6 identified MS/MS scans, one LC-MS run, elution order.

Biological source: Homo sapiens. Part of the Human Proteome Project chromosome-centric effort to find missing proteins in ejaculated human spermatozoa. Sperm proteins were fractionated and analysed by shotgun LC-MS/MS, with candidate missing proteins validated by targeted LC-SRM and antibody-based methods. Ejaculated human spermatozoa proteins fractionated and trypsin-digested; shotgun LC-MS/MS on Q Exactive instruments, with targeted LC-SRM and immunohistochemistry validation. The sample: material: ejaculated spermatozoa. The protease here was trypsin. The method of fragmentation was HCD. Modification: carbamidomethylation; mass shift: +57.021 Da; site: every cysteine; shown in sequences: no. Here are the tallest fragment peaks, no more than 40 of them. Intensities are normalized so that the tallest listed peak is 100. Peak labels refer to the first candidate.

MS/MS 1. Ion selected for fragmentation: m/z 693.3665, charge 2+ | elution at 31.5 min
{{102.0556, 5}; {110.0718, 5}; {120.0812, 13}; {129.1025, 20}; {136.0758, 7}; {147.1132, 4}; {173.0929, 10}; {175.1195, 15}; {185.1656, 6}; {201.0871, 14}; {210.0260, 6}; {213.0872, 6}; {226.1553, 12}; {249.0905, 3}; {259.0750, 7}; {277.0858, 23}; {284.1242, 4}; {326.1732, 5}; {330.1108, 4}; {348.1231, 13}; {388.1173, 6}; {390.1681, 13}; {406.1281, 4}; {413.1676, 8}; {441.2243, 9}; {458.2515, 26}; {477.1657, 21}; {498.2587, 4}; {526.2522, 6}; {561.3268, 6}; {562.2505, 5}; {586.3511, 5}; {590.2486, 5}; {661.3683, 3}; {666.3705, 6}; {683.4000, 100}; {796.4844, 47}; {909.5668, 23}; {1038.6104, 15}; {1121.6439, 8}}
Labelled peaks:
175.12,y1 +R
458.25,y3 +PW
586.35,y4 +K
683.40,y5 +P
796.48,y6 +L
909.57,y7 +I
1038.61,y8 +E
201.09,b2 +AE
348.12,b3 +M[+15.9949]
477.17,b4 +E
590.25,b5 +I
441.22,y3-NH3
666.37,y5-NH3
1121.64,y9-CH4SO
284.12,b3-CH4SO
330.11,b3-H2O
413.17,b4-CH4SO
526.25,b5-CH4SO
173.09,a2
661.37,prec-CH4SO^2+
226.16,internal PK
249.09,internal EM[+15.9949]-CO
259.08,internal EM[+15.9949]-H2O
277.09,internal EM[+15.9949]
388.12,internal EM[+15.9949]E-H2O
390.17,internal M[+15.9949]EI
406.13,internal EM[+15.9949]E
102.06,imm. E
Rank 1: AEM[+15.9949]EILPKPWR [0.99]
Molecular formula: C63H100N16O17S
Monoisotopic mass: 1384.7173 Da
Explained intensity: 83%
Order not fixed by the main ion series: A1-E2, P9-W10

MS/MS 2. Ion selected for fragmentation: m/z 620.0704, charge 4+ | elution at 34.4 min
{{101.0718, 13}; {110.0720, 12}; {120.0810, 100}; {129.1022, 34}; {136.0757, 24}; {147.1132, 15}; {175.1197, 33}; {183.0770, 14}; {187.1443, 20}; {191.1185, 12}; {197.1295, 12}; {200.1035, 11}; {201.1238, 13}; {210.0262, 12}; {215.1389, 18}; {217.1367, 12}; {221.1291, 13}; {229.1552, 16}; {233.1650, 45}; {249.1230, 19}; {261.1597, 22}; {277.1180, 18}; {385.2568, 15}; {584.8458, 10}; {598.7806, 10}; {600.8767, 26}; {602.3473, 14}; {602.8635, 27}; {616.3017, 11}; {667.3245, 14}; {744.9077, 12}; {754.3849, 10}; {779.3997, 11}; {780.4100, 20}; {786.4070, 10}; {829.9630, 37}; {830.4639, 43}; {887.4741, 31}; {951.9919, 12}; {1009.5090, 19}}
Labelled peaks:
175.12,y1 +R
385.26,y3 +PL
744.91,y12^2+
829.96,y14^2+ +GI
887.47,y15^2+ +N[+0.9840]
951.99,y16^2+ +E
1009.51,y17^2+ +D
261.16,b2 +IF
233.17,a2
197.13,internal PV
200.10,internal AQ
101.07,imm. Q
120.08,imm. F
136.08,imm. Y
830.46,y14^2+ iso1
Rank 1: IFAQDEN[+0.9840]GINRPVCSYVKPLR [0.90]
Molecular formula: C109H173N31O33S
Monoisotopic mass: 2476.2533 Da
Explained intensity: 52%
Order not fixed by the main ion series: I1-F2, A3-Q4, G8-I9, N10-K18, P19-L20

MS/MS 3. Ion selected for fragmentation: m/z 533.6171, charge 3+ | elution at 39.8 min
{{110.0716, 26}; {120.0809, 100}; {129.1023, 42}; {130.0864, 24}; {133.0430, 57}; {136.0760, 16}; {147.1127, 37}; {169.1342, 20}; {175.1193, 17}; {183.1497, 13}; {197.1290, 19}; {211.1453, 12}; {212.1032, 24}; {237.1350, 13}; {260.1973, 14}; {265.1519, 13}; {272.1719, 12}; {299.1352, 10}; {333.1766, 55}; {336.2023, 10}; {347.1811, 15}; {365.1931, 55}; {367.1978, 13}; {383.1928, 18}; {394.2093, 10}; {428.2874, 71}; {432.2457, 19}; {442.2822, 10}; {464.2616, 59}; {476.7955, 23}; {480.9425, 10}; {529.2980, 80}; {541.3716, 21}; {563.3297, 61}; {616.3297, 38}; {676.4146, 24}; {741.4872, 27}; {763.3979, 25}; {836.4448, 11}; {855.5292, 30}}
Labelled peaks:
147.11,y1 +K
333.18,y3 +GE
432.25,y4 +V
529.30,y5 +P
265.15,y5^2+
616.33,y6 +S
763.40,y7 +F
365.19,b3 +NLH
464.26,b4 +V
563.33,b5 +V
676.41,b6 +L
836.44,b7 +C
129.10,y1-H2O
130.09,y1-NH3
347.18,b3-H2O
169.13,internal PV-CO
197.13,internal PV
237.14,internal HV
336.20,internal HVV
383.19,internal PVGE
110.07,imm. H
120.08,imm. F
133.04,imm. C(cam)
Rank 1: NLHVVLCFSPVGEK [0.99]
Molecular formula: C72H115N19O20S
Monoisotopic mass: 1597.8286 Da
Explained intensity: 71%
Order not fixed by the main ion series: N1-H3, G12-E13

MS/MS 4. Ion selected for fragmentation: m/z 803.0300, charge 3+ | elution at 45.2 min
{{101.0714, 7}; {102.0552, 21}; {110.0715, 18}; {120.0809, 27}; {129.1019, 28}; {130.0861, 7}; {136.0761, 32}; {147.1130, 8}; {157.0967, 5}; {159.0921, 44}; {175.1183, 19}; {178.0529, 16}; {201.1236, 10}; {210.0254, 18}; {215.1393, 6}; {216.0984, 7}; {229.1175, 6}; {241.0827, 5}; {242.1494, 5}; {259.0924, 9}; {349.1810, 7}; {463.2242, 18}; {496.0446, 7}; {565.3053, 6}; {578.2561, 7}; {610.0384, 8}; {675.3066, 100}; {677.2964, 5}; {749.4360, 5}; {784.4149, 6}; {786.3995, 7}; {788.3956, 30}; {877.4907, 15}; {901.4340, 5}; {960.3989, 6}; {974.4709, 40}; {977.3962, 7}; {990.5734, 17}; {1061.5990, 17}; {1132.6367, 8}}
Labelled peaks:
175.12,y1 +R
349.18,y3 +SS
463.22,y4 +N
578.26,y5 +N[+0.9840]
675.31,y6 +P
788.40,y7 +L
974.47,y8 +W
977.40,b8
201.12,internal EV-CO
229.12,internal EV
241.08,internal EE-H2O
259.09,internal EE
101.07,imm. Q
102.06,imm. E
136.08,imm. Y
159.09,imm. W
Rank 1: NQGQQYEEVEEVWLPN[+0.9840]NSSR [0.85]
Molecular formula: C102H151N29O39
Monoisotopic mass: 2406.0724 Da
Explained intensity: 58%
Order not fixed by the main ion series: N1-E8, V9-V12

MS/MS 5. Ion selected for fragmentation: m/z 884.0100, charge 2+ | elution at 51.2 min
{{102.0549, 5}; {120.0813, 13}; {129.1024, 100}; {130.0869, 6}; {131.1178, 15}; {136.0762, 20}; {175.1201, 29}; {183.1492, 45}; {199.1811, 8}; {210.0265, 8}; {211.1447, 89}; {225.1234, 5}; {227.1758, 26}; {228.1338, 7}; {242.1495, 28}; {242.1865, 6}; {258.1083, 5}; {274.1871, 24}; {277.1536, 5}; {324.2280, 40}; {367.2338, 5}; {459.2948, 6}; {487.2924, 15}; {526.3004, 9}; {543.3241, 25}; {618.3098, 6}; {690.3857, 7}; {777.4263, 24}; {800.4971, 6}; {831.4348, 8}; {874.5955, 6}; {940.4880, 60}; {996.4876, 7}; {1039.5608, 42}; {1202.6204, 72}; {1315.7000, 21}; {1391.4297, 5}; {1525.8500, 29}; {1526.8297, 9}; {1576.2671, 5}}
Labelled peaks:
175.12,y1 +R
543.32,y5
690.39,y6 +F
777.43,y7 +S
940.49,y8 +Y
1039.56,y9 +V
1202.62,y10 +Y
1315.70,y11 +I
1525.85,y13 +PL
242.19,b2 +LK
526.30,y5-NH3
487.29,b8-NH3^2+
183.15,internal PL-CO
199.18,internal LI-CO
211.14,internal PL
227.18,internal LI
277.15,internal IY
324.23,internal PLI
120.08,imm. F
136.08,imm. Y
Rank 1: LKPLIYVYSFPGLTR [0.98]
Molecular formula: C87H135N19O20
Monoisotopic mass: 1766.0131 Da
Explained intensity: 69%
Order not fixed by the main ion series: L1-K2, P3-L4, P11-T14

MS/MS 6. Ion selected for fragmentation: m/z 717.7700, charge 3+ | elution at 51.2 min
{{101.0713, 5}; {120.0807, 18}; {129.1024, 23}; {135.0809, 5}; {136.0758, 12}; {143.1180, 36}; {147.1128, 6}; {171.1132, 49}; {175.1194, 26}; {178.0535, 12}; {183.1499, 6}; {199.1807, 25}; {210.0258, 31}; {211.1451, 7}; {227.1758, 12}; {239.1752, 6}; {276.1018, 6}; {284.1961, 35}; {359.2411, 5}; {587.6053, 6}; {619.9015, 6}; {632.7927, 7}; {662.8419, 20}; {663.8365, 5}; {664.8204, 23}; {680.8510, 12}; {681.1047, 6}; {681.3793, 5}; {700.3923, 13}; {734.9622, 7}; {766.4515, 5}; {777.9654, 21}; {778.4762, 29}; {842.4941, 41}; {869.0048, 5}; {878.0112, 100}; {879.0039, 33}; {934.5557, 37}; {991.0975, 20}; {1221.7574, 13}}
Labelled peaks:
175.12,y1 +R
359.24,y3 +LA
619.90,y11^2+
777.97,y14^2+ +STQ
842.49,y15^2+ +E
878.01,y16^2+ +A
934.56,y17^2+ +I
991.10,y18^2+ +L
171.11,b2 +AV
284.20,b3 +L
869.00,y16-H2O^2+
143.12,a2
183.15,internal PI-CO
199.18,internal LI-CO
211.15,internal PI
227.18,internal LI
101.07,imm. Q
Rank 1: AVLIAESTQPIRLSSIILAR [0.90]
Molecular formula: C96H171N27O28
Monoisotopic mass: 2150.2787 Da
Explained intensity: 59%
Order not fixed by the main ion series: A1-V2, S7-Q9, P10-I17, L18-A19